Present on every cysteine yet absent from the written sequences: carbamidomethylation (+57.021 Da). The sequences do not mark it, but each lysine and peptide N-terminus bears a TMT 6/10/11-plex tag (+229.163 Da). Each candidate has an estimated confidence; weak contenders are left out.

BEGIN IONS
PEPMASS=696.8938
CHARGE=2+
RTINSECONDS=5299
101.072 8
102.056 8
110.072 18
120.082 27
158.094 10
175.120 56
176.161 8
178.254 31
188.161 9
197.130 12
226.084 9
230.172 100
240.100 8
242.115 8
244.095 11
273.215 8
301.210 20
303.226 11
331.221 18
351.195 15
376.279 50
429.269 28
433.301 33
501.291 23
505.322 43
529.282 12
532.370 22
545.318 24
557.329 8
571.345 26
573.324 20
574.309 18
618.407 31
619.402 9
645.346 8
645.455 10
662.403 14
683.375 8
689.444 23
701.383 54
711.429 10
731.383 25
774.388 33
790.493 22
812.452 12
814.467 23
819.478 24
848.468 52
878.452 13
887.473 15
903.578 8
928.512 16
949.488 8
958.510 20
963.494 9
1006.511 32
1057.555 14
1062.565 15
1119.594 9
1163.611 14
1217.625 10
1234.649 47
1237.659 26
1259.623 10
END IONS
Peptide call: TQDAEIAFLR (near certain, 99%)
PTMs: only the fixed ones; Formula: C59[13C]4H102N15[15N]O19; Theoretical neutral mass: 1391.7612 Da; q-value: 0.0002; Protein: Signal transduction histidine kinase, LytS (Dhaf_0494, B8FU12); Precursor neutral mass: 1391.773 Da
Explained peaks: 175.12 y1; 619.40 y5; 819.48 y7; 1062.57 y9; 331.22 b1; 574.31 b3; 645.35 b4; 774.39 b5; 887.47 b6; 958.51 b7; 158.09 y1-NH3; 303.23 a1; 101.07 imm. Q; 102.06 imm. E; 120.08 imm. F; 230.17 cleaved tag

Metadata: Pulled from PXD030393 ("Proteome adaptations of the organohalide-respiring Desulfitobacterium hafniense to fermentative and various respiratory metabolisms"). The sample material stems from Desulfitobacterium hafniense DCB-2. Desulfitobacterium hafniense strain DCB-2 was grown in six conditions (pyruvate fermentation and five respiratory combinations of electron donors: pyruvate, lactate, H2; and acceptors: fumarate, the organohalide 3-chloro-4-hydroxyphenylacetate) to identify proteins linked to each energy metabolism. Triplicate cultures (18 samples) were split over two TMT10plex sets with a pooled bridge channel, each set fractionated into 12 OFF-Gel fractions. The enzyme used for digestion was trypsin. The instrument was Orbitrap Fusion Lumos, and the fragmentation method was HCD.